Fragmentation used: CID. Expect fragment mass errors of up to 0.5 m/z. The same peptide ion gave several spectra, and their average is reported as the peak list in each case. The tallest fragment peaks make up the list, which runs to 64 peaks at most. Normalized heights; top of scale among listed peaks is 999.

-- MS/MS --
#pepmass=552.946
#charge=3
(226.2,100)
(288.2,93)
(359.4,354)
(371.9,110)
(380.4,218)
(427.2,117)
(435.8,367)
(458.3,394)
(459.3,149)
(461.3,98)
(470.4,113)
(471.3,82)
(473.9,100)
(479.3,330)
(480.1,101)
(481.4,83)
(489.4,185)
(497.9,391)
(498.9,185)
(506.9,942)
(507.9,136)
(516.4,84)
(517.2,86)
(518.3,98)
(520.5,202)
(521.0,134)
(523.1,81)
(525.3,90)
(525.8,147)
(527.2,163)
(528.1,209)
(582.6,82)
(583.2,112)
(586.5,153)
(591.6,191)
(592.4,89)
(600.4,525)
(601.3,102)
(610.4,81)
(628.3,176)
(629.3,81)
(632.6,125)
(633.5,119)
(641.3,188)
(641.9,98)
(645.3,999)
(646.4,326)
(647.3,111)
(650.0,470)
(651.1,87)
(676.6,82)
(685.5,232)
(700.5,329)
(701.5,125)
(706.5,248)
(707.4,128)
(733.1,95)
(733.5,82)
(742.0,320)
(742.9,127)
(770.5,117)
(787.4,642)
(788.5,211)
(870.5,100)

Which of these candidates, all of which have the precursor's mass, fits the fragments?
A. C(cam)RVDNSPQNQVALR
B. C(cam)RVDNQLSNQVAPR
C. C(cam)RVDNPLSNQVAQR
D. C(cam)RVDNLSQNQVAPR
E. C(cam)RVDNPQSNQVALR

Option: E; peptide: C(cam)RVDNPQSNQVALR.

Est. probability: 0.99
Peak assignments: y2 +LR (288.2); y3 +A (359.4); y4 +V (458.3); y5 +Q (586.5); y6 +N (700.5); y7 +S (787.4); y9++ +PQ (506.9); b5 (645.3); b6++ +P (371.9); b7 +Q (870.5); b7++ (435.8); b8++ +S (479.3); b10++ +NQ (600.4); b11++ +V (650.0); b12++ +A (685.5); b13++ +L (742.0); b5-NH3 (628.3); y4 13C (459.3); b5-NH3 13C (629.3); b5 13C (646.4); y6 13C (701.5); y7 13C (788.5)